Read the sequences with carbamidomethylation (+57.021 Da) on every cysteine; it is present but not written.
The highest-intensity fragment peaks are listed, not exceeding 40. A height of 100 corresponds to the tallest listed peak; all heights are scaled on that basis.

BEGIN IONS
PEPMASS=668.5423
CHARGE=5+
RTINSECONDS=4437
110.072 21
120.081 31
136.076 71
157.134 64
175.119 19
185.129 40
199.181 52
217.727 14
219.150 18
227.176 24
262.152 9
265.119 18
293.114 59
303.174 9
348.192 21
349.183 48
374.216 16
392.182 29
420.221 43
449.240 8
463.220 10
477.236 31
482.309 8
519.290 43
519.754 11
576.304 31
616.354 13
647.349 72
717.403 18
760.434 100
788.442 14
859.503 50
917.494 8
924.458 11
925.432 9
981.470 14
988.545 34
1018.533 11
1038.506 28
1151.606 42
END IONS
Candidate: FVIHPESNNLIIIETDHNAYTEATK(+114.04)AQR
Probability correct: 90%
PTMs: a diglycine remnant of ubiquitin on K25 | Monoisotopic mass: 3337.6691 Da | Precursor error: +1.8 ppm | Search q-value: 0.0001 | From protein: Splicing factor 3B subunit 3 (SF3B3, Q15393) | Protein positions: 788-815 | Taxon: Homo sapiens | Precursor neutral mass: 3337.675 Da | Order taken from the database: F1-N8, I13-Y20
Peak identities:
175.119  y1+
303.174  y2+
374.216  y3+
616.354  y4+
717.403  y5+
788.442  y6+
917.494  y7+
1018.533  y8+
981.470  y16++
924.458  b8+
1038.506  b9+
519.754  b9++
1151.606  b10+
576.304  b10++
219.150  a2+
110.072  Imm-H
120.081  Imm-F
136.076  Imm-Y

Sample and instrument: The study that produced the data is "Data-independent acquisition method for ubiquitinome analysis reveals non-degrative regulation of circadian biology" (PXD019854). organism=Homo sapiens. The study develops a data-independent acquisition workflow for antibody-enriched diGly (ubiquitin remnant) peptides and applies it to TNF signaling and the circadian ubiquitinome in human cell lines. Recorded for this sample: strain: U2OS; material: cells; treatment: MG132 (proteasome inhibitor); dose: 10 µM; time: 4 h; medium: DMEM with 10% fetal bovine serum; extract: diGly (K-ε-GG) antibody enrichment; fraction: pool P1. Digestion protease: trypsin. Recorded with HCD fragmentation (instrument: Q Exactive).